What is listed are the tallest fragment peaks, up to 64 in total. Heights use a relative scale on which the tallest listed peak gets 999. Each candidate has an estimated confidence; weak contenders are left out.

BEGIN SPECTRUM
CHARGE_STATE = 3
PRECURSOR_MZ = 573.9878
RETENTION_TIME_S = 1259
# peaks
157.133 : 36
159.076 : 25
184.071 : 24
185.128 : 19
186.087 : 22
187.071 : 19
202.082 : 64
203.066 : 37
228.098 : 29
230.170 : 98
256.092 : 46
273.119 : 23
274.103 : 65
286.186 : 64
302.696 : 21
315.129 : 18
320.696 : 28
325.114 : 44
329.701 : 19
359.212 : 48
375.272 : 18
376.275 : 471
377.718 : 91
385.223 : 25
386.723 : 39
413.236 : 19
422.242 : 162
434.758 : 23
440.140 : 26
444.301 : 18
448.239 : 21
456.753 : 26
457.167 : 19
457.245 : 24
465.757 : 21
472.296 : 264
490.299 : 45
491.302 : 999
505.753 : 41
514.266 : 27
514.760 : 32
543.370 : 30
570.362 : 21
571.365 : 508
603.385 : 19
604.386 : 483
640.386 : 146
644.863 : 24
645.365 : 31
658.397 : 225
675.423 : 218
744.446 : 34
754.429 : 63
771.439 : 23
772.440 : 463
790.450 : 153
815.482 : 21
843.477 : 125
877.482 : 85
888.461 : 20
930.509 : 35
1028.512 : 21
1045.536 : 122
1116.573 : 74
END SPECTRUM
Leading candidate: (+229.16)-ELVSNASDALDK(+229.16)
Confidence: firm, 99%
Modifications: a TMT 6/10/11-plex tag on the N-terminus and a TMT 6/10/11-plex tag on K12; Chemical formula: C68[13C]8H128N16[15N]2O26; Error: -2.4 ppm; Explained intensity: 85%; Species: Chaetomium thermophilum; Measured neutral mass: 1718.942 Da
Interpreted peaks: {"157.133": "int(AL-CO)", "159.076": "int(AS)", "184.071": "int(SN-H2O)", "185.128": "int(AL)", "186.087": "int(NA)", "187.071": "int(DA)", "202.082": "int(SN)", "203.066": "int(SD)", "230.170": "whole tag", "256.092": "int(ASD-H2O)", "273.119": "int(SNA)", "274.103": "int(ASD)", "302.696": "y3++", "329.701": "y4-NH3++", "359.212": "b1", "376.275": "y1", "386.723": "y5-H2O++", "444.301": "a2", "465.757": "y7-H2O++", "472.296": "b2", "491.302": "y2", "543.370": "a3", "571.365": "b3", "604.386": "y3", "640.386": "b4-H2O", "658.397": "b4", "675.423": "y4", "744.446": "a5", "754.429": "b5-H2O", "772.440": "b5", "790.450": "y5", "815.482": "a6", "843.477": "b6", "877.482": "y6", "930.509": "b7", "1028.512": "b8-NH3", "1045.536": "b8", "1116.573": "b9"}

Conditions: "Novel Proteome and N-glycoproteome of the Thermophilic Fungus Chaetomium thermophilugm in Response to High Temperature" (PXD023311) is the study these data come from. Species of origin: Thermochaetoides thermophila. The sample: strain: CGMCC 3.17990; material: mycelium; medium: CCM medium; time: 3 days growth; temperature: 30, 50 and 55 °C mixed in one TMT set; fraction: 10. Proteolytic enzyme: trypsin. Acquired on Q Exactive Plus with HCD.